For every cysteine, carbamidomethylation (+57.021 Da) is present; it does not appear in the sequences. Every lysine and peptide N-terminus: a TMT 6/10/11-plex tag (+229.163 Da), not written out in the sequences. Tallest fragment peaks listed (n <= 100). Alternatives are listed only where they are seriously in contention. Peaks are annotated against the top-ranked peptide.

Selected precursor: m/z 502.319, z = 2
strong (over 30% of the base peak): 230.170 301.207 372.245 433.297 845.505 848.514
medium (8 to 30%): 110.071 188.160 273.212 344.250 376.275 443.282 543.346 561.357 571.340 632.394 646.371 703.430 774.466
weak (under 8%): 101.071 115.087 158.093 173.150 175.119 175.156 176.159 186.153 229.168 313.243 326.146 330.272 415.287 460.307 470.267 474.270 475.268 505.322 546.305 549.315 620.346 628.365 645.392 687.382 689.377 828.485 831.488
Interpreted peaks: y1+ +K (376.275); y2+ +G (433.297); y4+ +GA (561.357); y5+ +A (632.394); y6+ +A (703.430); b1+ +A (301.207); b2+ +A (372.245); b3+ +A (443.282); b5+ +GA (571.340); b6+ +G (628.365); y4-H2O+ (543.346); a1+ (273.212); a2+ (344.250); a3+ (415.287); whole tag (230.170)
Candidate peptides:
- AAAGAGK	0.95
Theoretical neutral mass: 1002.6228 Da; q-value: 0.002; From protein: Reticulocalbin-2 (RCN2, Q14257); Location: 18-24; Cleavage: one end was not made by the enzyme; Order taken from the database: G4-A5

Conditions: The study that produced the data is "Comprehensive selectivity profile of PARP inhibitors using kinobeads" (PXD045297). Organism of origin: Homo sapiens. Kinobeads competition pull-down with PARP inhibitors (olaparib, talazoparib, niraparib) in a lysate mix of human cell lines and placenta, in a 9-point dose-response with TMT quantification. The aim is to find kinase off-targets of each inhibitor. Lysate mix (HEK293, K-562, placenta, HepG2) incubated with kinobeads and inhibitor dose series (30 uM start, 5-fold dilution); TMT labelled, no offline fractionation, Orbitrap LC-MS/MS. Experimental condition: material: lysate mix of HEK293, K-562, HepG2 cells and placenta; method: kinobeads pull-down, TMT labelled. Enzyme used for proteolysis: trypsin.